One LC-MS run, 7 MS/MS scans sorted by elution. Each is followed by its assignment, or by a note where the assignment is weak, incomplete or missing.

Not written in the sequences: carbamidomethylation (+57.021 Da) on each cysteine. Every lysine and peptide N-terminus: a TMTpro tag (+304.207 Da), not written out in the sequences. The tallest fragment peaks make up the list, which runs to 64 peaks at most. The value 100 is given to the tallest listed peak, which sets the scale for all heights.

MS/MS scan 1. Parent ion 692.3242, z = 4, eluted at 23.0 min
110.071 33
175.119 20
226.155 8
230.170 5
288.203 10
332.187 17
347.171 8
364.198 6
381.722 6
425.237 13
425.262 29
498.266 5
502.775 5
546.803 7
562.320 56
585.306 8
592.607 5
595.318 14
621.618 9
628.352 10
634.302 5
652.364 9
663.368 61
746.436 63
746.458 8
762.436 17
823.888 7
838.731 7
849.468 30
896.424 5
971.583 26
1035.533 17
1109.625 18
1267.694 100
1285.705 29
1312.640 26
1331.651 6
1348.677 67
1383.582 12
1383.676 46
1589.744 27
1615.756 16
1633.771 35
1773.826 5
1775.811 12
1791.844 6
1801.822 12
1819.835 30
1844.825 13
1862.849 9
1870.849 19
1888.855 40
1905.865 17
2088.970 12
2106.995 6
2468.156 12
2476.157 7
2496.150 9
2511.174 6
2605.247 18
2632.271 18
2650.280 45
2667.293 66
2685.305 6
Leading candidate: ERREEQTDTS(ph)DGESVTHHIR (moderate, 80%); else ERREEQTDT(ph)SDGESVTHHIR (very low, 15%)
Localization is not certain.
Annotation under the best match:
110.071 33 imm. H
175.119 20 y1
226.155 8 unknown
230.170 5 unknown
288.203 10 y2
332.187 17 y5^2+
347.171 8 unknown
364.198 6 unknown
381.722 6 y6^2+
425.237 13 y7^2+
425.262 29 y3
498.266 5 unknown
502.775 5 b5^2+
546.803 7 unknown
562.320 56 y4
585.306 8 unknown
592.607 5 unknown
595.318 14 unknown
621.618 9 unknown
628.352 10 unknown
634.302 5 unknown
652.364 9 unknown
663.368 61 y5
746.436 63 unknown
746.458 8 b3
762.436 17 y6
823.888 7 unknown
838.731 7 unknown
849.468 30 y7
896.424 5 unknown
971.583 26 unknown
1035.533 17 y9
1109.625 18 unknown
1267.694 100 unknown
1285.705 29 unknown
1312.640 26 unknown
1331.651 6 b8-NH3
1348.677 67 b8
1383.582 12 unknown
1383.676 46 unknown
1589.744 27 unknown
1615.756 16 unknown
1633.771 35 b11-H3PO4
1773.826 5 unknown
1775.811 12 unknown
1791.844 6 unknown
1801.822 12 unknown
1819.835 30 b13-H3PO4
1844.825 13 unknown
1862.849 9 unknown
1870.849 19 unknown
1888.855 40 unknown
1905.865 17 unknown
2088.970 12 unknown
2106.995 6 b16-H3PO4
2468.156 12 unknown
2476.157 7 unknown
2496.150 9 unknown
2511.174 6 unknown
2605.247 18 unknown
2632.271 18 unknown
2650.280 45 unknown
2667.293 66 unknown
2685.305 6 unknown

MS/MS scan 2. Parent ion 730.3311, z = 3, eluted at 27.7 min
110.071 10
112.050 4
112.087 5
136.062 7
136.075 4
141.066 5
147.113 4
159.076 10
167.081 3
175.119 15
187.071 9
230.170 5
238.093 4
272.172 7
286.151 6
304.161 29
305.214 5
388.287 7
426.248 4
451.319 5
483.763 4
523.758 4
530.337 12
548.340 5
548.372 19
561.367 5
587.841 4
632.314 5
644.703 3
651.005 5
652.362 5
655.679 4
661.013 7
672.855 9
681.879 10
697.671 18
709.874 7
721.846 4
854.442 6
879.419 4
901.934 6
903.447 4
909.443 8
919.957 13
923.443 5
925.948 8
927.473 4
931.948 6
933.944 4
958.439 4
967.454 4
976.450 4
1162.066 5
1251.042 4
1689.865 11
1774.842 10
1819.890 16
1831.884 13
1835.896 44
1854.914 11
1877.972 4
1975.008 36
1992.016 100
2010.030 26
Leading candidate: RSPS(ph)S(ph)EDDKDER (very low, 35%); else RS(ph)PSS(ph)EDDKDER (very low, 30%); else RS(ph)PS(ph)SEDDKDER (very low, 25%)
Localization is not certain.
Annotation under the best match:
110.071 10 unknown
112.050 4 unknown
112.087 5 imm. R-NH3
136.062 7 unknown
136.075 4 unknown
141.066 5 unknown
147.113 4 unknown
159.076 10 unknown
167.081 3 unknown
175.119 15 y1
187.071 9 unknown
230.170 5 unknown
238.093 4 unknown
272.172 7 unknown
286.151 6 y2-H2O
304.161 29 y2
305.214 5 intact tag
388.287 7 unknown
426.248 4 y4^2+
451.319 5 unknown
483.763 4 y5^2+
523.758 4 unknown
530.337 12 b2-H2O
548.340 5 unknown
548.372 19 unknown
561.367 5 unknown
587.841 4 unknown
632.314 5 unknown
644.703 3 unknown
651.005 5 unknown
652.362 5 unknown
655.679 4 unknown
661.013 7 unknown
672.855 9 unknown
681.879 10 unknown
697.671 18 prec-H3PO4^3+
709.874 7 unknown
721.846 4 unknown
854.442 6 unknown
879.419 4 unknown
901.934 6 unknown
903.447 4 unknown
909.443 8 unknown
919.957 13 unknown
923.443 5 unknown
925.948 8 unknown
927.473 4 unknown
931.948 6 unknown
933.944 4 unknown
958.439 4 unknown
967.454 4 unknown
976.450 4 unknown
1162.066 5 unknown
1251.042 4 unknown
1689.865 11 unknown
1774.842 10 unknown
1819.890 16 unknown
1831.884 13 unknown
1835.896 44 unknown
1854.914 11 unknown
1877.972 4 unknown
1975.008 36 unknown
1992.016 100 unknown
2010.030 26 unknown

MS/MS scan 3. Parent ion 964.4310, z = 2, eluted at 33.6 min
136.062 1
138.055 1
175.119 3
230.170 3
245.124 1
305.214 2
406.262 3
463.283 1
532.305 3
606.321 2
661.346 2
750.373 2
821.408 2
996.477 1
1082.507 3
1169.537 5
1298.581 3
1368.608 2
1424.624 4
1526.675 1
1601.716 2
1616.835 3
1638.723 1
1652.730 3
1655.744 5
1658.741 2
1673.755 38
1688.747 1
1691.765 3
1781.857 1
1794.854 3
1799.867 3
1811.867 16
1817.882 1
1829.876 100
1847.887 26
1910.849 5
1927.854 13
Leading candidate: TGS(ph)ESSSSAGSSGSLSR (high, 90%)
Annotation:
136.062 1 unknown
138.055 1 unknown
175.119 3 y1
230.170 3 unknown
245.124 1 y2-NH3
305.214 2 intact tag
406.262 3 b1
463.283 1 b2
532.305 3 b3-H3PO4
606.321 2 y6
661.346 2 b4-H3PO4
750.373 2 y8
821.408 2 y9
996.477 1 unknown
1082.507 3 y12
1169.537 5 y13
1298.581 3 y14
1368.608 2 b13-H3PO4
1424.624 4 y16-H3PO4
1526.675 1 unknown
1601.716 2 unknown
1616.835 3 unknown
1638.723 1 unknown
1652.730 3 unknown
1655.744 5 unknown
1658.741 2 unknown
1673.755 38 unknown
1688.747 1 unknown
1691.765 3 unknown
1781.857 1 unknown
1794.854 3 unknown
1799.867 3 unknown
1811.867 16 unknown
1817.882 1 unknown
1829.876 100 unknown
1847.887 26 unknown
1910.849 5 unknown
1927.854 13 prec

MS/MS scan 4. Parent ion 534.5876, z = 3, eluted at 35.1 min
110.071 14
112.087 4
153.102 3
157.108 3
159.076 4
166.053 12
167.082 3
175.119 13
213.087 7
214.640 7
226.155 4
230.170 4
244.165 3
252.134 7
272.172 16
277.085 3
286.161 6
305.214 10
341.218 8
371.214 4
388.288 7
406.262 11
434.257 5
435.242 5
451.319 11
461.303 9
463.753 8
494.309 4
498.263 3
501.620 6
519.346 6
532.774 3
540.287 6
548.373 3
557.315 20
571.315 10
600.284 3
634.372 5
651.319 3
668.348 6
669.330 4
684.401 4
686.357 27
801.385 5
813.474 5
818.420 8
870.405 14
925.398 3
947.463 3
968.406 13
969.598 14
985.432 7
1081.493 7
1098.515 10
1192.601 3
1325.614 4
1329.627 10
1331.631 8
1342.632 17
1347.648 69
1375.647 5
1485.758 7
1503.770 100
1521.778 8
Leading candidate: TLDS(ph)DEERPR (very high, 99%)
Annotation:
110.071 14 unknown
112.087 4 imm. R-NH3
153.102 3 unknown
157.108 3 y1-H2O
159.076 4 unknown
166.053 12 unknown
167.082 3 unknown
175.119 13 y1
213.087 7 unknown
214.640 7 y3^2+
226.155 4 unknown
230.170 4 unknown
244.165 3 unknown
252.134 7 unknown
272.172 16 y2
277.085 3 unknown
286.161 6 unknown
305.214 10 intact tag
341.218 8 unknown
371.214 4 unknown
388.288 7 unknown
406.262 11 b1
434.257 5 unknown
435.242 5 unknown
451.319 11 unknown
461.303 9 unknown
463.753 8 unknown
494.309 4 unknown
498.263 3 unknown
501.620 6 unknown
519.346 6 b2
532.774 3 unknown
540.287 6 y4-NH3
548.373 3 unknown
557.315 20 y4
571.315 10 unknown
600.284 3 unknown
634.372 5 b3
651.319 3 unknown
668.348 6 y5-H2O
669.330 4 y5-NH3
684.401 4 unknown
686.357 27 y5
801.385 5 unknown
813.474 5 unknown
818.420 8 b5-H3PO4
870.405 14 y7-H3PO4
925.398 3 unknown
947.463 3 b6-H3PO4
968.406 13 unknown
969.598 14 unknown
985.432 7 y8-H3PO4
1081.493 7 unknown
1098.515 10 y9-H3PO4
1192.601 3 unknown
1325.614 4 unknown
1329.627 10 unknown
1331.631 8 unknown
1342.632 17 unknown
1347.648 69 unknown
1375.647 5 unknown
1485.758 7 unknown
1503.770 100 unknown
1521.778 8 unknown

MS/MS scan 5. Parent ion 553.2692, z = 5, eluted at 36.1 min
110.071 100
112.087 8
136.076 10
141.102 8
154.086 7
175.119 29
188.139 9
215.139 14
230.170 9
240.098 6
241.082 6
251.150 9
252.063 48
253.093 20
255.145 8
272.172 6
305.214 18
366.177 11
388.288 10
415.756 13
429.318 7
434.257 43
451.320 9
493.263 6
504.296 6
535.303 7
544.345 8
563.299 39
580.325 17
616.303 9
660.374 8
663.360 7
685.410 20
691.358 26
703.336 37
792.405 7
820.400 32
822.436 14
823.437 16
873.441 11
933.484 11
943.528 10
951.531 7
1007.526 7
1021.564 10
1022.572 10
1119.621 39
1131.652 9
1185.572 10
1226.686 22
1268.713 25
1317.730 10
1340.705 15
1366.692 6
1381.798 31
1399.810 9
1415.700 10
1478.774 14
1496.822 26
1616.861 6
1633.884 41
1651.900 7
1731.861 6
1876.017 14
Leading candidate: EEQELHDIHS(ph)TRS(ph)KER (low, 50%); else EEQELHDIHST(ph)RS(ph)KER (very low, 25%); else EEQELHDIHS(ph)T(ph)RSKER (very low, 25%)
Localization is not certain.
Annotation under the best match:
110.071 100 imm. H
112.087 8 imm. R-NH3
136.076 10 unknown
141.102 8 unknown
154.086 7 unknown
175.119 29 y1
188.139 9 unknown
215.139 14 unknown
230.170 9 unknown
240.098 6 unknown
241.082 6 unknown
251.150 9 unknown
252.063 48 unknown
253.093 20 unknown
255.145 8 unknown
272.172 6 unknown
305.214 18 intact tag
366.177 11 int(LHD)
388.288 10 unknown
415.756 13 unknown
429.318 7 unknown
434.257 43 b1
451.320 9 unknown
493.263 6 unknown
504.296 6 unknown
535.303 7 a2
544.345 8 unknown
563.299 39 b2
580.325 17 unknown
616.303 9 unknown
660.374 8 unknown
663.360 7 a3
685.410 20 unknown
691.358 26 b3
703.336 37 unknown
792.405 7 a4
820.400 32 b4
822.436 14 unknown
823.437 16 unknown
873.441 11 unknown
933.484 11 b5
943.528 10 unknown
951.531 7 unknown
1007.526 7 unknown
1021.564 10 unknown
1022.572 10 unknown
1119.621 39 unknown
1131.652 9 unknown
1185.572 10 b7
1226.686 22 unknown
1268.713 25 unknown
1317.730 10 unknown
1340.705 15 unknown
1366.692 6 y8-H3PO4
1381.798 31 unknown
1399.810 9 unknown
1415.700 10 unknown
1478.774 14 unknown
1496.822 26 unknown
1616.861 6 unknown
1633.884 41 unknown
1651.900 7 unknown
1731.861 6 y11-H3PO4
1876.017 14 unknown

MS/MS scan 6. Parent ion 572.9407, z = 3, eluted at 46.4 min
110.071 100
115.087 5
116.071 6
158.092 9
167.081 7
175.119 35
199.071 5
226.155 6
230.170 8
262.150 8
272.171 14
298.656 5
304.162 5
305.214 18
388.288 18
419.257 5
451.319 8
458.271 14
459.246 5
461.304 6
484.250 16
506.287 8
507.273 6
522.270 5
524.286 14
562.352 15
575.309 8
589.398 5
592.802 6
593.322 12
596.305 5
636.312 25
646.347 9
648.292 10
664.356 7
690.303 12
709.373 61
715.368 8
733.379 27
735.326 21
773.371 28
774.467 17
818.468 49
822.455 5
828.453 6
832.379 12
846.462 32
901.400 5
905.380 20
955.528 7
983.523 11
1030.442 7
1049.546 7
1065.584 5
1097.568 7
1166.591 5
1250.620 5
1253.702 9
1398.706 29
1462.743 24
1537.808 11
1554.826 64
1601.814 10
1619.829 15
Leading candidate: GGSSAS(ph)LHNSLM(ox)R (very high, 99%)
Annotation:
110.071 100 imm. H
115.087 5 unknown
116.071 6 unknown
158.092 9 y1-NH3
167.081 7 unknown
175.119 35 y1
199.071 5 unknown
226.155 6 unknown
230.170 8 unknown
262.150 8 unknown
272.171 14 unknown
298.656 5 unknown
304.162 5 unknown
305.214 18 intact tag
388.288 18 unknown
419.257 5 b2
451.319 8 unknown
458.271 14 y4-CH4SO
459.246 5 unknown
461.304 6 unknown
484.250 16 unknown
506.287 8 b3
507.273 6 unknown
522.270 5 y4
524.286 14 unknown
562.352 15 unknown
575.309 8 b4-H2O
589.398 5 unknown
592.802 6 b10-H3PO4^2+
593.322 12 b4
596.305 5 unknown
636.312 25 y5
646.347 9 b5-H2O
648.292 10 unknown
664.356 7 b5
690.303 12 unknown
709.373 61 y6-CH4SO
715.368 8 unknown
733.379 27 b6-H3PO4
735.326 21 unknown
773.371 28 y6
774.467 17 unknown
818.468 49 unknown
822.455 5 y7-CH4SO
828.453 6 unknown
832.379 12 unknown
846.462 32 b7-H3PO4
901.400 5 unknown
905.380 20 unknown
955.528 7 unknown
983.523 11 b8-H3PO4
1030.442 7 unknown
1049.546 7 unknown
1065.584 5 unknown
1097.568 7 b9-H3PO4
1166.591 5 unknown
1250.620 5 unknown
1253.702 9 unknown
1398.706 29 unknown
1462.743 24 unknown
1537.808 11 unknown
1554.826 64 unknown
1601.814 10 unknown
1619.829 15 unknown

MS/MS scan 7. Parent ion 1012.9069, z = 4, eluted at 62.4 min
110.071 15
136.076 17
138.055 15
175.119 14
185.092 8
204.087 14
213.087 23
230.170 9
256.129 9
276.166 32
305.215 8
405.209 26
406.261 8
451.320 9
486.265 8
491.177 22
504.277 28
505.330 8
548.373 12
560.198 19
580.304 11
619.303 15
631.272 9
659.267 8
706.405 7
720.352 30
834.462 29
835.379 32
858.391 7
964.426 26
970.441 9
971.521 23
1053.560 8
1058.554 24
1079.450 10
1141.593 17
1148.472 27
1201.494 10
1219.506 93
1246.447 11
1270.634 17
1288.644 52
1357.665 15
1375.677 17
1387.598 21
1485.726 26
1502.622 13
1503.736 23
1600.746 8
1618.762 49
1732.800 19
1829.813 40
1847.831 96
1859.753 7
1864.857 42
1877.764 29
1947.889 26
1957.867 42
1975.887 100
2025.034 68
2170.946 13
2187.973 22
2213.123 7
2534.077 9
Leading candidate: TVSNQHSTESQDNDQPDYDS(ph)VAS(ph)DEDTDVETR (high, 85%); else TVSNQHSTESQDNDQPDY(ph)DSVAS(ph)DEDTDVETR (very low, 10%)
Localization is not certain.
Annotation under the best match:
110.071 15 imm. H
136.076 17 imm. Y
138.055 15 unknown
175.119 14 y1
185.092 8 int(PD-CO)
204.087 14 unknown
213.087 23 int(PD)
230.170 9 unknown
256.129 9 unknown
276.166 32 y2
305.215 8 intact tag
405.209 26 y3
406.261 8 b1
451.320 9 unknown
486.265 8 b6^2+
491.177 22 int(PDYD)
504.277 28 y4
505.330 8 b2
548.373 12 unknown
560.198 19 unknown
580.304 11 b8^2+
619.303 15 y5
631.272 9 unknown
659.267 8 unknown
706.405 7 b4
720.352 30 y6
834.462 29 b5
835.379 32 y7
858.391 7 b13-NH3^2+
964.426 26 y8
970.441 9 unknown
971.521 23 b6
1053.560 8 unknown
1058.554 24 b7
1079.450 10 y9
1141.593 17 b8-H2O
1148.472 27 y10-H3PO4
1201.494 10 unknown
1219.506 93 y11-H3PO4
1246.447 11 y10
1270.634 17 b9-H2O
1288.644 52 b9
1357.665 15 b10-H2O
1375.677 17 b10
1387.598 21 unknown
1485.726 26 b11-H2O
1502.622 13 unknown
1503.736 23 b11
1600.746 8 b12-H2O
1618.762 49 b12
1732.800 19 b13
1829.813 40 b14-H2O
1847.831 96 b14
1859.753 7 unknown
1864.857 42 unknown
1877.764 29 unknown
1947.889 26 a15
1957.867 42 b15-H2O
1975.887 100 b15
2025.034 68 unknown
2170.946 13 b17-NH3
2187.973 22 b17
2213.123 7 unknown
2534.077 9 unknown

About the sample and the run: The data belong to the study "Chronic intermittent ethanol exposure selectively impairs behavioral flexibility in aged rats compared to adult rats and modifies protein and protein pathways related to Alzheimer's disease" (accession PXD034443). Sample origin: Rattus norvegicus. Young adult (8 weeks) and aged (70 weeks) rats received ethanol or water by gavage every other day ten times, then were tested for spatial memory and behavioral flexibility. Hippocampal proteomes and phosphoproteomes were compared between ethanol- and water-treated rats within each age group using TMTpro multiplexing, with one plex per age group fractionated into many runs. Experimental condition: material: hippocampus; time: young adult (8 weeks old at start); extract: phosphopeptide enrichment; tmt mix: ethanol gavage and water gavage rats; fraction: 3. Protease: trypsin. The data come from Q Exactive HF.